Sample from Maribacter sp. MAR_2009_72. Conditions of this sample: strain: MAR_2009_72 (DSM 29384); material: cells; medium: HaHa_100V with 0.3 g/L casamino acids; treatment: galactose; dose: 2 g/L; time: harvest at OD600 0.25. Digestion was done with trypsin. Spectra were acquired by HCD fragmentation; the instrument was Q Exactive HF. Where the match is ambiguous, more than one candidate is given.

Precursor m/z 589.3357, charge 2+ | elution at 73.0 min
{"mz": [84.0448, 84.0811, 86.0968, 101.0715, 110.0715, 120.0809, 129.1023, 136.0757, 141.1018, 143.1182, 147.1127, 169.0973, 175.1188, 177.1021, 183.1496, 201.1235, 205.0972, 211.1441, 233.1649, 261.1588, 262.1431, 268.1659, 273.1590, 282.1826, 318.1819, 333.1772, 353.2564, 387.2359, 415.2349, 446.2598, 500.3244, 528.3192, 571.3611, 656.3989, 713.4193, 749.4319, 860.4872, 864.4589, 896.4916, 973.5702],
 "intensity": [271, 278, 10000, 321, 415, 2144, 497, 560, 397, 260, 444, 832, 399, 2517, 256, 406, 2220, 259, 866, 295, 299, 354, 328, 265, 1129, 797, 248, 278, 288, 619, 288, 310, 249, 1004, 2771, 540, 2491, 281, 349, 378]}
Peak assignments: 147.1127 = y1 +K, 262.1431 = y2 +D, 333.1772 = y3 +A, 446.2598 = y4 +L, 656.3989 = y6 +PL, 713.4193 = y7 +G, 860.4872 = y8 +F, 973.5702 = y9 +I, 205.0972 = b2 +GF, 318.1819 = b3 +I, 129.1023 = y1-H2O, 177.1021 = a2, 183.1496 = internal-PL-CO, 211.1441 = internal-PL, 233.1649 = internal-FI-CO, 261.1588 = internal-FI, 268.1659 = internal-GPL, 415.2349 = internal-IFGP, 84.0811 = immonium K-NH3, 86.0968 = immonium L/I, 120.0809 = immonium F
Rank 1: GFIFGPLLADK, probability 0.99
Precursor mass error: +2.2 ppm | Cleavages seen: 8 of 10